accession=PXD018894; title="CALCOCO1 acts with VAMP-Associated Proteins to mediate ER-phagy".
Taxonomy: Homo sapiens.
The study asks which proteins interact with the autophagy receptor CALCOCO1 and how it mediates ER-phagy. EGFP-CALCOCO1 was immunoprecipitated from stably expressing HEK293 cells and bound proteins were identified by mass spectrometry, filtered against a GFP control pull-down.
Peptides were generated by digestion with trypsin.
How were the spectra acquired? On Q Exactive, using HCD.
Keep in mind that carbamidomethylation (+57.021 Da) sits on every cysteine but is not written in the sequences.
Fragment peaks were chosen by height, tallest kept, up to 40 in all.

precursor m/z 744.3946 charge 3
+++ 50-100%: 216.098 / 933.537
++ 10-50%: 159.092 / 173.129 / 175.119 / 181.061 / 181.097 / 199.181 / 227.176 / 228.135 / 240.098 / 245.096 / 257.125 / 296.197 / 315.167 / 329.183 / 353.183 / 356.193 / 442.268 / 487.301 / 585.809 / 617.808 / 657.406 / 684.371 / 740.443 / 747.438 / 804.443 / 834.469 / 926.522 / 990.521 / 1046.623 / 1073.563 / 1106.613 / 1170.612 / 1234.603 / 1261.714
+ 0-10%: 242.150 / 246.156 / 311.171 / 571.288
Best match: SQVQQLISLPM(ox)WM(ox)GLQLAR
Match confidence: 0.99
PTMs: oxidation on M11 and oxidation on M13
Calculated monoisotopic mass: 2230.1602 Da
Precursor mass error: +0.8 ppm
Intensity explained: 52%
Bond coverage: 11 of 18
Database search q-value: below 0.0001
Neutral mass: 2230.162 Da
Order taken from the database: S1-Q2, I7-L9, P10-M11, G14-L15, Q16-L17
Fragment matches: {"imm. W": 159.09, "y1": 175.12, "b2": 216.10, "y2": 246.16, "b3": 315.17, "QVQ internal": 356.19, "QLIS internal": 442.27, "y4": 487.30, "b5": 571.29, "y10-CH4SO^2+": 585.81, "y10^2+": 617.81, "y6": 657.41, "b6": 684.37, "y7-CH4SO": 740.44, "y7": 804.44, "y8-CH4SO": 926.52, "y8": 990.52, "y9-CH4SO": 1073.56, "y10-CH4SO": 1170.61, "y10": 1234.60}